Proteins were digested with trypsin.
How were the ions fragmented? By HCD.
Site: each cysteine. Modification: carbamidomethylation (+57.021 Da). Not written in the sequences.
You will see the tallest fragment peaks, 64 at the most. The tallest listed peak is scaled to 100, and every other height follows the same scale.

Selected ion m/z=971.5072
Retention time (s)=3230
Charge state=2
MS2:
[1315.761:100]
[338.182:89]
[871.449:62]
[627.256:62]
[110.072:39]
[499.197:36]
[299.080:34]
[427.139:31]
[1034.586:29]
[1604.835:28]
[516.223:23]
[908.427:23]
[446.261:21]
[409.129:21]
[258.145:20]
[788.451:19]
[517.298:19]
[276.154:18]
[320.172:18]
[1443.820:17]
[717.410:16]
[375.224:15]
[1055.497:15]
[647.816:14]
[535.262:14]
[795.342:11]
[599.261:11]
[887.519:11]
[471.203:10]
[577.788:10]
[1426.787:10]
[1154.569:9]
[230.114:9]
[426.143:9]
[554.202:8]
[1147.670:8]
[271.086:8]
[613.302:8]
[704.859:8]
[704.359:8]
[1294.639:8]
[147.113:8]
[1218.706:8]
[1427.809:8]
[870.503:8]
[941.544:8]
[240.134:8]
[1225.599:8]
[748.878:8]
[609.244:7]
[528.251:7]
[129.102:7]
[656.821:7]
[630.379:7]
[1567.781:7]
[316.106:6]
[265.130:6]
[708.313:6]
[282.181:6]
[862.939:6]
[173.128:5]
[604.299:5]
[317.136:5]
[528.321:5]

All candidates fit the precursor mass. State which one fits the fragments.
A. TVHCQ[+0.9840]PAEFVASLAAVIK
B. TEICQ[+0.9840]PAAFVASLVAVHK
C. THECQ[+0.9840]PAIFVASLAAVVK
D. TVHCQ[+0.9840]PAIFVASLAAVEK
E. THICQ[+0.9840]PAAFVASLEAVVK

TVHCQ[+0.9840]PAIFVASLAAVEK (D). b and y ions matched: 9 for A, 1 for B, 1 for C, 28 for D and 1 for E.

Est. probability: 0.99
Explained peaks: [(110.072, "imm(H)"), (129.102, "y1-H2O+"), (147.113, "y1+"), (173.128, "a2+"), (258.145, "y2-H2O+"), (276.154, "y2+"), (282.181, "PAI internal"), (320.172, "b3-H2O+"), (338.182, "b3+"), (375.224, "y3+"), (427.139, "HCQ[+0.9840] internal"), (446.261, "y4+"), (517.298, "y5+"), (528.251, "b9++"), (528.321, "PAIFV internal"), (577.788, "b10++"), (599.261, "a5+"), (604.299, "b11-H2O++"), (609.244, "b5-H2O+"), (613.302, "b11++"), (627.256, "b5+"), (630.379, "y6+"), (647.816, "b12-H2O++"), (656.821, "b12++"), (704.359, "b13-H2O++"), (704.859, "b13-H2O++ M+1"), (717.410, "y7+"), (748.878, "b14++"), (788.451, "y8+"), (795.342, "b7+"), (862.939, "y16-NH3++"), (871.449, "y16++"), (887.519, "y9+"), (908.427, "b8+"), (1034.586, "y10+"), (1055.497, "b9+"), (1147.670, "y11+"), (1154.569, "b10+"), (1218.706, "y12+"), (1225.599, "b11+"), (1315.761, "y13+"), (1426.787, "y14-H2O+"), (1567.781, "b15+"), (1604.835, "y15+")]